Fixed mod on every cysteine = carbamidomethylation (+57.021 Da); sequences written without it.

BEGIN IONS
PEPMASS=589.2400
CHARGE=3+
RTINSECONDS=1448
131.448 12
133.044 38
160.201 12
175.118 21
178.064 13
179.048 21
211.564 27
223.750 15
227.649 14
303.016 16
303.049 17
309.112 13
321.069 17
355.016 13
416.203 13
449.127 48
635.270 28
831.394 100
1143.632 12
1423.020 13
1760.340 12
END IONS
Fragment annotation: 175.12 [y1], 635.27 [y4], 831.39 [y6], 416.20 [y6(2+)], 321.07 [b2], 449.13 [b3], 133.04 [a1]
Possible sequences:
- CCQPASCAPVYCHR (prob. 90%)
Modified residues: only the fixed ones
Elemental formula: C70H108N24O22S4
Precursor mass error: +1.6 ppm
Backbone bonds with an ion: 5 of 13
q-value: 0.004
Peptide ends: one end was not made by the enzyme
Order taken from the database: P4-A8, P9-V10, Y11-H13

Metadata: Sample conditions: organism: soil microbial community; material: topsoil (0-10 cm, composite); extract: SDS boiling extraction, in-gel tryptic digest. Digested with trypsin. The mass spectrometer used was Q Exactive, with HCD as the fragmentation method.